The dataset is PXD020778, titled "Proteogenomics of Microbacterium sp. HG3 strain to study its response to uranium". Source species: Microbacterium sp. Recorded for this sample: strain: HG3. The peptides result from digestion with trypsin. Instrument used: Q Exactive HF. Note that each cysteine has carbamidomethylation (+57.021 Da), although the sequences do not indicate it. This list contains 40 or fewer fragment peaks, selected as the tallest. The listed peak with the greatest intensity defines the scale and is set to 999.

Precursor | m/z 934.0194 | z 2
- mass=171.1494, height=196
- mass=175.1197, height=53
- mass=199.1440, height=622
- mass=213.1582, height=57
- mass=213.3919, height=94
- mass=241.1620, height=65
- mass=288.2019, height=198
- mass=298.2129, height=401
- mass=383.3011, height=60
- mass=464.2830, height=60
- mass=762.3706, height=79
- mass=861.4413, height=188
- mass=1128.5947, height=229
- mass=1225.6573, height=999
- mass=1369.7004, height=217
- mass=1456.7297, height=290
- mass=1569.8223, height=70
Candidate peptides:
1) VVVISGSPPGIVGSTNDLR - 50%
2) VVVISGSPPGIVGSTNDIR - 50%
Marked peaks for the first candidate:
- mass=171.1494, height=196 a2
- mass=175.1197, height=53 y1
- mass=199.1440, height=622 b2
- mass=213.1582, height=57 internal VI
- mass=213.3919, height=94 unknown
- mass=241.1620, height=65 unknown
- mass=288.2019, height=198 y2
- mass=298.2129, height=401 b3
- mass=383.3011, height=60 unknown
- mass=464.2830, height=60 internal PPGIV
- mass=762.3706, height=79 y7
- mass=861.4413, height=188 y8
- mass=1128.5947, height=229 y11
- mass=1225.6573, height=999 y12
- mass=1369.7004, height=217 y14
- mass=1456.7297, height=290 y15
- mass=1569.8223, height=70 y16